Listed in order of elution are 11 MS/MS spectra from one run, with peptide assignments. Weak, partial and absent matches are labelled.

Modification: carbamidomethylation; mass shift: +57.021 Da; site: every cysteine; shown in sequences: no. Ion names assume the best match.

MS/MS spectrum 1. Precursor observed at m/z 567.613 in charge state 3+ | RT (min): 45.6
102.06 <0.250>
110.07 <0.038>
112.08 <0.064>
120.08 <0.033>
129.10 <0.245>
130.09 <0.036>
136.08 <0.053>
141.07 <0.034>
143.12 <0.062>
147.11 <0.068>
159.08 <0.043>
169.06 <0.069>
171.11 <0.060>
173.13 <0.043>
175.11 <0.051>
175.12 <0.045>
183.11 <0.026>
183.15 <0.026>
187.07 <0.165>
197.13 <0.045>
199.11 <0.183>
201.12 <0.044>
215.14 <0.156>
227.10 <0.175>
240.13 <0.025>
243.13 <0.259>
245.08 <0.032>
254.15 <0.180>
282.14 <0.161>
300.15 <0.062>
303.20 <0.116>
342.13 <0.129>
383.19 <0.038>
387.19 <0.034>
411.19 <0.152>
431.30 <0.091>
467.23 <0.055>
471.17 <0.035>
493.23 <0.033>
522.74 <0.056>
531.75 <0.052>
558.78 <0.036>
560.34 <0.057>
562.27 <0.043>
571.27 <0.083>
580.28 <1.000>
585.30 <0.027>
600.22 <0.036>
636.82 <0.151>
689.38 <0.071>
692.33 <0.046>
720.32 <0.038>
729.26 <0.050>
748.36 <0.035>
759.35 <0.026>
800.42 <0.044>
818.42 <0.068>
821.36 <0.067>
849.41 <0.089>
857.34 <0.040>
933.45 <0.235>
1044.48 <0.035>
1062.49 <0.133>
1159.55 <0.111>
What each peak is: 147.11 = y1; 303.20 = y2; 431.30 = y3; 560.34 = y4; 689.38 = y5; 818.42 = y6; 933.45 = y7; 467.23 = y7 2+; 1062.49 = y8; 531.75 = y8 2+; 1159.55 = y9; 580.28 = y9 2+; 636.82 = y10 2+; 187.07 = b2; 300.15 = b3; 129.10 = y1-H2O; 130.09 = y1-NH3; 1044.48 = y8-H2O; 522.74 = y8-H2O 2+; 571.27 = y9-H2O 2+; 692.33 = y11-H2O 2+; 169.06 = b2-H2O; 282.14 = b3-H2O; 411.19 = b4-H2O; 102.06 = a1; 159.08 = a2; 143.12 = int. GL-CO; 171.11 = int. GL; 199.11 = int. PE-CO; 215.14 = int. LE-CO; 227.10 = int. PE; 243.13 = int. LE; 245.08 = int. ED; 342.13 = int. PED; 387.19 = int. EEK; 471.17 = int. PEDE; 600.22 = int. PEDEE; 729.26 = int. PEDEEE
Hits:
* EGLELPEDEEEKK[Formyl]K | 85%

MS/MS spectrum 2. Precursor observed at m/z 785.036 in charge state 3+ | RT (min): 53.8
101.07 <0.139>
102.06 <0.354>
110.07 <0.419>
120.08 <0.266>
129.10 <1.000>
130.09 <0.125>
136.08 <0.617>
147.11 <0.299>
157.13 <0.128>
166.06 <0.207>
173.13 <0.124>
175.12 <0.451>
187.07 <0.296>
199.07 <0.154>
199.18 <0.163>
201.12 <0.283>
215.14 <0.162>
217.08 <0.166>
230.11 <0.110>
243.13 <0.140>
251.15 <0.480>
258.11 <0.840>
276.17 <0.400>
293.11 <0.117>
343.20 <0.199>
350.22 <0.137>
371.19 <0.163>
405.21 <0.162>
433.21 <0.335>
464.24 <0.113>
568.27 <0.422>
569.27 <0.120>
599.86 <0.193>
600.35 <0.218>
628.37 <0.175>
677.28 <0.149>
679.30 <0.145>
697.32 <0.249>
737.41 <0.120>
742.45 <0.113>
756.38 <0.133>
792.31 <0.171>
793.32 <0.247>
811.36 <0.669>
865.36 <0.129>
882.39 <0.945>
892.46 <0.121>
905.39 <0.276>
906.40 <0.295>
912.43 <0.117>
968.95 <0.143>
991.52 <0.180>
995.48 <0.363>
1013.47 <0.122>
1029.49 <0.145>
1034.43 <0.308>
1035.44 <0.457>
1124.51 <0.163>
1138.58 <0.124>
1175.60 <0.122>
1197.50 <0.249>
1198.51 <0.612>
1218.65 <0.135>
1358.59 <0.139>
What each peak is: 175.12 = y1; 276.17 = y2; 405.21 = y3; 568.27 = y4; 697.32 = y5; 811.36 = y6; 882.39 = y7; 995.48 = y8; 1124.51 = y9; 343.20 = b3; 756.38 = b7; 1013.47 = b10; 1358.59 = b13; 679.30 = y5-H2O; 865.36 = y7-NH3; 258.11 = int. AGE; 102.06 = immonium E; 136.08 = immonium Y
Hits:
* VKN[Deamidated]DINAAGESEELANEYETR | 70%
* VKNDIN[Deamidated]AAGESEELANEYETR | 20%
Species: Homo sapiens

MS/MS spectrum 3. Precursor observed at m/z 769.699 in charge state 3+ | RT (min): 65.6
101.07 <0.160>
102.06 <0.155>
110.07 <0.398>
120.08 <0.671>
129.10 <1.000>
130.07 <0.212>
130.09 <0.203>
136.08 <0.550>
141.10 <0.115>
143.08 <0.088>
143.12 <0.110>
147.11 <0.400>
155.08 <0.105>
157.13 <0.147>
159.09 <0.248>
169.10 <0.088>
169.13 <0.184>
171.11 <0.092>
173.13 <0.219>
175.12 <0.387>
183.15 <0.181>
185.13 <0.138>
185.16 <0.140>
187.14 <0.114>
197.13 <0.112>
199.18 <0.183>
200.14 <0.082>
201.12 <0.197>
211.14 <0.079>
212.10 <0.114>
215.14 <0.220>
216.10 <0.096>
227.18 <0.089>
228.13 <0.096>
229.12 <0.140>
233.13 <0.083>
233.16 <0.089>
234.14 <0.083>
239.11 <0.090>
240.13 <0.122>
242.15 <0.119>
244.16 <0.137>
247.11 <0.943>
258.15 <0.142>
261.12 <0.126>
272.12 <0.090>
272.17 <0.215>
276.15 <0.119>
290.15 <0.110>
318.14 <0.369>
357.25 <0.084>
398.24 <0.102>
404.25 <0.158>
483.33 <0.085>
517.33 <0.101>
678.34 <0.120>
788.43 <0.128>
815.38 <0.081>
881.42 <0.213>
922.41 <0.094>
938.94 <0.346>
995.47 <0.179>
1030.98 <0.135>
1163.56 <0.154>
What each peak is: 147.11 = y1; 276.15 = y2; 404.25 = y3; 517.33 = y4; 881.42 = y14 2+; 938.94 = y15 2+; 995.47 = y16 2+; 1030.98 = y17 2+; 247.11 = b2; 318.14 = b3; 129.10 = y1-H2O; 130.09 = y1-NH3; 258.15 = y2-H2O; 290.15 = a3; 102.06 = immonium E; 120.08 = immonium F
Hits:
* [Formyl]-FAALDNEEEDKEEEIIKEK | 30%

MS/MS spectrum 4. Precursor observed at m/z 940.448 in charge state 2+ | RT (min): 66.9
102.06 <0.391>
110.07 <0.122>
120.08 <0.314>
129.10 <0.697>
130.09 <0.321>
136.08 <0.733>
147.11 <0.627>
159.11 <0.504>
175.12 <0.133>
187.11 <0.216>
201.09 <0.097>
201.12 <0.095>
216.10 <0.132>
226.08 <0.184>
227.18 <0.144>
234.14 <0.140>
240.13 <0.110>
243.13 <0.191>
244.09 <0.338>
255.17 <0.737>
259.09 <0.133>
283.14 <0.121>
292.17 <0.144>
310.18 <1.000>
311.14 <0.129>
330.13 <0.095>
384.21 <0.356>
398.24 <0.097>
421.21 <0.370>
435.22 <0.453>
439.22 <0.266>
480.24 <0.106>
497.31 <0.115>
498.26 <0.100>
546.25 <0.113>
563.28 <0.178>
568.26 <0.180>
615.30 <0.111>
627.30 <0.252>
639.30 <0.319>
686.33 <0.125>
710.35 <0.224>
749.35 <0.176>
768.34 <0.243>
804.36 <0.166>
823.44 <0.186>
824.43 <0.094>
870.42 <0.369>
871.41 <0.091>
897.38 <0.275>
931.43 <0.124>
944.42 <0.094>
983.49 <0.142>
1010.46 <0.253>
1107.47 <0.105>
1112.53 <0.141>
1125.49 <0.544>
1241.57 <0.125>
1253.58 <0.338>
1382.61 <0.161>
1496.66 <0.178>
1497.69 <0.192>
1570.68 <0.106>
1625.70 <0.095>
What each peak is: 147.11 = y1; 310.18 = y2; 439.22 = y3; 568.26 = y4; 639.30 = y5; 768.34 = y6; 897.38 = y7; 1010.46 = y8; 1125.49 = y9; 1253.58 = y10; 1382.61 = y11; 1496.66 = y12; 1625.70 = y13; 255.17 = b2; 384.21 = b3; 498.26 = b4; 627.30 = b5; 870.42 = b7; 983.49 = b8; 1112.53 = b9; 1241.57 = b10; 129.10 = y1-H2O; 130.09 = y1-NH3; 292.17 = y2-H2O; 421.21 = y3-H2O; 1107.47 = y9-H2O; 804.36 = y13-H2O 2+; 480.24 = b4-H2O; 227.18 = a2; 931.43 = p-H2O 2+; 201.09 = int. EA; 216.10 = int. EN-CO; 226.08 = int. EN-H2O; 243.13 = int. LE; 244.09 = int. EN; 259.09 = int. EE; 330.13 = int. EEA; 102.06 = immonium E; 136.08 = immonium Y
Hits:
* [Formyl]-ILENEKDLEEAEEYK | 90%
Species: Homo sapiens

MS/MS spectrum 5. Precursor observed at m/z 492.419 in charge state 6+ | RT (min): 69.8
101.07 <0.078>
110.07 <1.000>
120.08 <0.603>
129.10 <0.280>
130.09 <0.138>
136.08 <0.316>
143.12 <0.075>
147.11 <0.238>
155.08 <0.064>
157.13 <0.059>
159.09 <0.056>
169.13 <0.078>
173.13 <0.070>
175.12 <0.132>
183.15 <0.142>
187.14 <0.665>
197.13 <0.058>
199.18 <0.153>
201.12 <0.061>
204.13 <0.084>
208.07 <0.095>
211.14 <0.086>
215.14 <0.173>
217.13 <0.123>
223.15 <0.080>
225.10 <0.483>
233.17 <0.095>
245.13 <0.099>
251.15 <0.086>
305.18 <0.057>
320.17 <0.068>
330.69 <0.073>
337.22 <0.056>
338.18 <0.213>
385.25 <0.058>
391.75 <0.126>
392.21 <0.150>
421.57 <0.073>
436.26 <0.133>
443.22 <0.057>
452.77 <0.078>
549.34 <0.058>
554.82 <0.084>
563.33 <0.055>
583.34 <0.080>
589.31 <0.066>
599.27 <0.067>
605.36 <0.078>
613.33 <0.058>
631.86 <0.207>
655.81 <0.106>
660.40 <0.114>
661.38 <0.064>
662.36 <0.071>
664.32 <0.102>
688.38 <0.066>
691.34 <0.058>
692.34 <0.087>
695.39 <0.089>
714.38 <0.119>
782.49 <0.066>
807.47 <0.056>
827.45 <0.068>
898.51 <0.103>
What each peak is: 147.11 = y1; 204.13 = y2; 305.18 = y3; 392.21 = y4; 692.34 = y6; 664.32 = y11 2+; 443.22 = y11 3+; 201.12 = b2; 338.18 = b3; 655.81 = b11 2+; 129.10 = y1-H2O; 130.09 = y1-NH3; 320.17 = b3-H2O; 217.13 = b4-H2O 2+; 173.13 = a2; 101.07 = immonium Q; 110.07 = immonium H; 120.08 = immonium F; 136.08 = immonium Y
Hits:
* LSHILEM[Oxidation]DHFALVVHEQIQYHSTGK as its M+1 isotope | 90%
Species: Homo sapiens

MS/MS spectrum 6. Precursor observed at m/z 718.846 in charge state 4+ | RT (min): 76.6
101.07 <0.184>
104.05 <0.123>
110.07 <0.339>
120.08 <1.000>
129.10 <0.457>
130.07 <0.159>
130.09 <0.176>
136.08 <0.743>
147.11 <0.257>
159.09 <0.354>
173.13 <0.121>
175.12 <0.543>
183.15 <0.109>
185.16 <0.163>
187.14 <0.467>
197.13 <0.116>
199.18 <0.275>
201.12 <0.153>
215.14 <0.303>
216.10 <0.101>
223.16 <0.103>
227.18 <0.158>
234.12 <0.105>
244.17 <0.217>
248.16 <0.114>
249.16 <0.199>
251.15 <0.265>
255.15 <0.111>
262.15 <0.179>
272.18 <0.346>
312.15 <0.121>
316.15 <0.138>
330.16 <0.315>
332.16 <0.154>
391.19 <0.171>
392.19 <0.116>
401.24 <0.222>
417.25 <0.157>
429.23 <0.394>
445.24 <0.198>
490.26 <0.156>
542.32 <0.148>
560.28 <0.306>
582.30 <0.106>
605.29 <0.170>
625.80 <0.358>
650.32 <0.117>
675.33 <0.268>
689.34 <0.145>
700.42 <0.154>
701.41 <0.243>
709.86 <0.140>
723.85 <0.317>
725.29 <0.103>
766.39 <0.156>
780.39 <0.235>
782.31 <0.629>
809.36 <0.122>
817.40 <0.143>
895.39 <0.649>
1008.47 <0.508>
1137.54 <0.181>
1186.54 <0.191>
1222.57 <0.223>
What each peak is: 175.12 = y1; 262.15 = y2; 391.19 = y3; 490.26 = y4; 605.29 = y5; 560.28 = b9 2+; 625.80 = b10 2+; 675.33 = b11 2+; 766.39 = b13-H2O 2+; 104.05 = immonium M; 110.07 = immonium H; 159.09 = immonium W
Hits:
* WGDWRPHLAMVLSNLNNNM[Oxidation]DVESR as its M+2 isotope | 80%

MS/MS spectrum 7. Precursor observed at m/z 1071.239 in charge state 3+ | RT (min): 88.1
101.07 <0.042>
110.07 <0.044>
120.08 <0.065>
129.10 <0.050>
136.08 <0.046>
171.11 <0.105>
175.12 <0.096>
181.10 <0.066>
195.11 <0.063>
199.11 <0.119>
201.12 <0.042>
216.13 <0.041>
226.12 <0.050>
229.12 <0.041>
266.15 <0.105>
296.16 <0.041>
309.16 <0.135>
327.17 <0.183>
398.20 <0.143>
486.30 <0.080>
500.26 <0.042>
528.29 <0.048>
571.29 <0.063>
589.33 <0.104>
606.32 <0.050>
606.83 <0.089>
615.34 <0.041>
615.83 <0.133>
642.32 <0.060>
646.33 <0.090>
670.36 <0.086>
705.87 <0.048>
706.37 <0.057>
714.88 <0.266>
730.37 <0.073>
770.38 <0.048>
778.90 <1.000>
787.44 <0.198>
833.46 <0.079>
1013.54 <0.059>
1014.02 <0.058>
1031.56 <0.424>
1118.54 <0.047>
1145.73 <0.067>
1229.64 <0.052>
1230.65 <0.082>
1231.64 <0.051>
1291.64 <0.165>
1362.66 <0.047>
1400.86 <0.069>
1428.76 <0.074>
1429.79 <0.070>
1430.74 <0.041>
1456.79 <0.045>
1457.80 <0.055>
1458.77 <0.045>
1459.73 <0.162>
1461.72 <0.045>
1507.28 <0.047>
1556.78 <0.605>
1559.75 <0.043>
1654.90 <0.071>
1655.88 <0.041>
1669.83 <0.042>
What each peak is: 175.12 = y1; 486.30 = y4; 1291.64 = y11; 646.33 = y11 2+; 1459.73 = y13; 730.37 = y13 2+; 1556.78 = y14; 778.90 = y14 2+; 199.11 = b2; 296.16 = b3; 787.44 = b8; 1031.56 = b10; 1428.76 = b14; 1654.90 = b16; 770.38 = y14-NH3 2+; 181.10 = b2-H2O; 1013.54 = b10-H2O; 171.11 = a2; 195.11 = int. PP; 266.15 = int. PPA; 309.16 = int. PTQ-H2O; 327.17 = int. PTQ; 398.20 = int. PTQA; 589.33 = int. PPPSPL; 642.32 = int. PFPTQA; 101.07 = immonium Q; 110.07 = immonium H; 120.08 = immonium F; 136.08 = immonium Y
Hits:
* TPPPPSPLPFPTQAILPPAPSSYFSHPTIR as its M+1 isotope | 90%
Species: Homo sapiens

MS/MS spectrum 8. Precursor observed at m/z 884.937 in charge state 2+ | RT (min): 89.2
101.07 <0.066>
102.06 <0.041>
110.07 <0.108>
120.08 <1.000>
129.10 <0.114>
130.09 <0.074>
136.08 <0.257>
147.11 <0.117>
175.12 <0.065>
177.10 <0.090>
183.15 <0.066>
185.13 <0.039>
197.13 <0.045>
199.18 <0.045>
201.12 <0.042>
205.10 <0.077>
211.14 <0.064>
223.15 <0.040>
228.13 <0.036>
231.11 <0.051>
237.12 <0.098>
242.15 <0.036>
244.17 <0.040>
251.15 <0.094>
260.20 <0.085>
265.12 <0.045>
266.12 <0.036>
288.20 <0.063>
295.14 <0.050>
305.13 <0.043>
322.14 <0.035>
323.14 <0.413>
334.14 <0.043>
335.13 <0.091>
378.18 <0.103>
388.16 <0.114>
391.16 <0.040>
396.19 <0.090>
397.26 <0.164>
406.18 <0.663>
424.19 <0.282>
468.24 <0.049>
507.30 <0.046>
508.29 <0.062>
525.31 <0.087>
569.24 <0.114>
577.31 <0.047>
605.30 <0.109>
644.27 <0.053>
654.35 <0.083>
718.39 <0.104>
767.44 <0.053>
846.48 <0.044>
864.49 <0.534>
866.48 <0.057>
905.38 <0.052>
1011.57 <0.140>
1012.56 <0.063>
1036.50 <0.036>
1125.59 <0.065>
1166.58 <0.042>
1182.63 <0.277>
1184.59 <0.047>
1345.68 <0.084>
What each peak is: 147.11 = y1; 260.20 = y2; 397.26 = y3; 525.31 = y4; 654.35 = y5; 767.44 = y6; 864.49 = y7; 1011.57 = y8; 1182.63 = y10; 1345.68 = y11; 323.14 = b2; 424.19 = b3; 644.27 = b5; 905.38 = b7; 129.10 = y1-H2O; 130.09 = y1-NH3; 507.30 = y4-H2O; 508.29 = y4-NH3; 846.48 = y7-H2O; 305.13 = b2-H2O; 406.18 = b3-H2O; 569.24 = b4-H2O; 295.14 = a2; 396.19 = a3; 183.15 = int. PL-CO; 211.14 = int. PL; 223.15 = int. HL-CO; 237.12 = int. TY-CO; 251.15 = int. HL; 265.12 = int. TY; 266.12 = int. QH; 322.14 = int. TYG; 335.13 = int. YGN; 468.24 = int. PLEQ; 605.30 = int. PLEQH; 718.39 = int. PLEQHL; 101.07 = immonium Q; 102.06 = immonium E; 110.07 = immonium H; 120.08 = immonium F; 136.08 = immonium Y
Hits:
* [Formyl]-FFTYGNFPLEQHLK | 85%
Species: Homo sapiens

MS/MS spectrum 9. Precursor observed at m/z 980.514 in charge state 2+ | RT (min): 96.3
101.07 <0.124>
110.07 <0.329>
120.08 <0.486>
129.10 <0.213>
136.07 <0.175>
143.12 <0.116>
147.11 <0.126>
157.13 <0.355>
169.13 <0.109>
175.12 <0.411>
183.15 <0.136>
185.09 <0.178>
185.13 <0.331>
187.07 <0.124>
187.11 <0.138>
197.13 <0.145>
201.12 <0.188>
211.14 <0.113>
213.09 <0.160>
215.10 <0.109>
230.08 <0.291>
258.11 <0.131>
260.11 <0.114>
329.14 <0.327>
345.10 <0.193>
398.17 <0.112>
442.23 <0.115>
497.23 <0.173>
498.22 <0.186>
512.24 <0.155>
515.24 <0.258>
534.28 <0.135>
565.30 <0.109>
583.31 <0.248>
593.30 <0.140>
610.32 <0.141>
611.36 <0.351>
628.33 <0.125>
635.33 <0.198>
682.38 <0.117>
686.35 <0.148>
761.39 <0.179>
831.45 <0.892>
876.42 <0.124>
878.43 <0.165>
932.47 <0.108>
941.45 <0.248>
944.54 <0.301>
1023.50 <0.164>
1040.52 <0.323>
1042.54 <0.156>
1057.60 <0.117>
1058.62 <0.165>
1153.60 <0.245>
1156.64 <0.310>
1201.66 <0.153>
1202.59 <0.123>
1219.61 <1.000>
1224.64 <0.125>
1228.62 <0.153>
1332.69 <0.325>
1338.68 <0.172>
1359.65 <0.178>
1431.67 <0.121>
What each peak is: 147.11 = y1; 534.28 = y4; 761.39 = y6; 876.42 = y7; 1023.50 = y8; 1219.61 = y10; 610.32 = y10 2+; 1332.69 = y11; 201.12 = b2; 628.33 = b6; 129.10 = y1-H2O; 1202.59 = y10-NH3; 512.24 = b5-NH3; 329.14 = int. VN[Deamidated]N; 442.23 = int. N[Deamidated]NVL; 686.35 = int. PVFDNL; 101.07 = immonium Q; 120.08 = immonium F
Hits:
* ISVN[Deamidated]NVLPVFDNLMQQK | 50%
* ISVNN[Deamidated]VLPVFDNLMQQK | 45%
Species: Homo sapiens

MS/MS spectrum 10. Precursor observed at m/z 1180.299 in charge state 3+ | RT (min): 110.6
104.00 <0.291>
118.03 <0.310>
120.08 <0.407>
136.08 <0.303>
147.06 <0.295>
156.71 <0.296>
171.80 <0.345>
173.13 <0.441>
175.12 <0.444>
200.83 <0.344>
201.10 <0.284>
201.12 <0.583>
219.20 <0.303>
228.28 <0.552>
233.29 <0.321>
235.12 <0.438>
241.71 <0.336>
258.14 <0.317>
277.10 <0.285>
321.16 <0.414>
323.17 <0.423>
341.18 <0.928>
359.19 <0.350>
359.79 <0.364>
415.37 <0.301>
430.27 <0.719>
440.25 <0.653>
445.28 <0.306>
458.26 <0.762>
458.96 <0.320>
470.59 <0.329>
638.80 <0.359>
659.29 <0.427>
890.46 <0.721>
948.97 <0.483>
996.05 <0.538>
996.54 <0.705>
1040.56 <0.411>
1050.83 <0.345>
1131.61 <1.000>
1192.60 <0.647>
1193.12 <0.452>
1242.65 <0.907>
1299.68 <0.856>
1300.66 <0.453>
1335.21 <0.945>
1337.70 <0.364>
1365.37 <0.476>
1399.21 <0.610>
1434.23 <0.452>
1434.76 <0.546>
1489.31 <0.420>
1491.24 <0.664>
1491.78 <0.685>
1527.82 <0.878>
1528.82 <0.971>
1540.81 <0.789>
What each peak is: 175.12 = y1; 1131.61 = y11; 1527.82 = y14; 996.05 = y18 2+; 1242.65 = y23 2+; 1399.21 = y26 2+; 1434.76 = y27 2+; 1491.78 = y28 2+; 201.12 = b2; 359.19 = b4; 458.26 = b5; 341.18 = b4-H2O; 440.25 = b5-H2O; 173.13 = a2; 430.27 = a5; 258.14 = int. TGV; 120.08 = immonium F; 1528.82 = y14 iso1
Hits:
* SLTGVVNAQ[Deamidated]ALTSAFSPHTKPWIGLAEALGTLMR | 25%
* SLTGVVN[Deamidated]AQALTSAFSPHTKPWIGLAEALGTLMR | 10%

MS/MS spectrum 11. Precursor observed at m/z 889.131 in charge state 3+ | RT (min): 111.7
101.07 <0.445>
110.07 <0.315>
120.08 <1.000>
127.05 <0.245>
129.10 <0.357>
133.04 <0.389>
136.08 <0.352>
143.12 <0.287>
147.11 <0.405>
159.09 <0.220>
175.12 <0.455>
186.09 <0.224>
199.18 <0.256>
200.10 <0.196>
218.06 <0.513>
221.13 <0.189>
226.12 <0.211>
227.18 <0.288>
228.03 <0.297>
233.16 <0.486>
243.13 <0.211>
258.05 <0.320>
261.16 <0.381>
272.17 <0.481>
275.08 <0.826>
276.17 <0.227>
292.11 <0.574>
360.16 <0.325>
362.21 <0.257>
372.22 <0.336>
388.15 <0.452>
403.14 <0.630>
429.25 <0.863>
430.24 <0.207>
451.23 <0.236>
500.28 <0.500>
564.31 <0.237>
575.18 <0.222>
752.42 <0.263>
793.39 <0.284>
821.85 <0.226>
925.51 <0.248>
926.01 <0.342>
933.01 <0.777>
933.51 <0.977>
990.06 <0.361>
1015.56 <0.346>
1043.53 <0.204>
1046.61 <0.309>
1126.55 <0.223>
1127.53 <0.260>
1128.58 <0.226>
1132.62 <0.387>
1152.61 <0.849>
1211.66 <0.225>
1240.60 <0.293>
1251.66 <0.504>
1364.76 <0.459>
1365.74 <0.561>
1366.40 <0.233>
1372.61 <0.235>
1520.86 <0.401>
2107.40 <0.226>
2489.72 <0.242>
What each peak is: 147.11 = y1; 372.22 = y3; 429.25 = y4; 500.28 = y5; 1015.56 = y9; 1152.61 = y10; 1364.76 = y12; 1520.86 = y14; 933.01 = y18 2+; 218.06 = b2; 275.08 = b3; 403.14 = b4; 575.18 = b6; 129.10 = y1-H2O; 752.42 = y14-NH3 2+; 133.04 = a1; 226.12 = int. AGP; 101.07 = immonium Q; 110.07 = immonium H; 159.09 = immonium W; 933.51 = y18 2+ iso1
Hits:
* CGGQGDLLSGSLGVLVHW[Dioxidation]ALLAGPQK | 85%
Species: Homo sapiens

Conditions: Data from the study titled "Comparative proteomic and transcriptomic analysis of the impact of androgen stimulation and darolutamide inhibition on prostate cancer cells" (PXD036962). This one is from Homo sapiens. Conditions of this sample: strain: VCaP; material: prostate cancer cell line. The proteins underwent trypsin digestion. Instrument used: Q Exactive Plus. Fragmentation used: HCD.